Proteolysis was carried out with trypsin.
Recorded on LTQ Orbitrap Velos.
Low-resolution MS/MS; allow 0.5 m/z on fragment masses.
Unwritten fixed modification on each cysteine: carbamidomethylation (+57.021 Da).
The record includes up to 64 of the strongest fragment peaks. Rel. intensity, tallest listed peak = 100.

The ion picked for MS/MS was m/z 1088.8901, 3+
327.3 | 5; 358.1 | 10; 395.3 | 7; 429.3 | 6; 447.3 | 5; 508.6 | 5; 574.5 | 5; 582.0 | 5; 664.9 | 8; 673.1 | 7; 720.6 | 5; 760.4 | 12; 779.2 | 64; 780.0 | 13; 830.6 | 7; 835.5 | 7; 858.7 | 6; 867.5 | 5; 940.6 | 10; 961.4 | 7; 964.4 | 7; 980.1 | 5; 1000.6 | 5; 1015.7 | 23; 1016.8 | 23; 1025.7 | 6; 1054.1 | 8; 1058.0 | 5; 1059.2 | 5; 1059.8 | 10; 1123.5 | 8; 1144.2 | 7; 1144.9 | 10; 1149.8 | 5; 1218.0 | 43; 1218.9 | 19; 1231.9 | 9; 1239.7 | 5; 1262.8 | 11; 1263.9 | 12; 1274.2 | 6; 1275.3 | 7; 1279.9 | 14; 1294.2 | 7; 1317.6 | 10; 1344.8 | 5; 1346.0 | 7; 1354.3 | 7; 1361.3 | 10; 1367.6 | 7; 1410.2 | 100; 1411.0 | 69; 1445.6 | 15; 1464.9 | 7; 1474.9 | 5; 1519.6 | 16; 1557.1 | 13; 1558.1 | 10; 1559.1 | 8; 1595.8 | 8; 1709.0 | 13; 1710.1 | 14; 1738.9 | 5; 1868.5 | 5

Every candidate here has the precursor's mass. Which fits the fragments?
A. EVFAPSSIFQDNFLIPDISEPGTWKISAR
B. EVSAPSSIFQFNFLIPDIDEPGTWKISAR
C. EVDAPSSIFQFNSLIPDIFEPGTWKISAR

A (EVFAPSSIFQDNFLIPDISEPGTWKISAR). How many b and y ions does each candidate match? 21 for A, 7 for B and 7 for C.

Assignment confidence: confident, 99%
Peak assignments:
1410.2 → y25^2
779.2 → y14^2
1218.0 → y21^2
1015.7 → y9
1445.6 → y26^2
1710.1 → b15 isotope
1709.0 → b15
1557.1 → y14
760.4 → y6
1558.1 → y14 isotope
1317.6 → b12-H2O or y23^2
1144.9 → y10
940.6 → y25^3
1361.3 → y24^2
1231.9 → y11
1595.8 → b14
1464.9 → b13-H2O
673.1 → y12^2
835.5 → y15^2
961.4 → b17^2
1144.2 → y20^2
1274.2 → y22^2
508.6 → y9^2
574.5 → y5
1344.8 → y12
447.3 → b4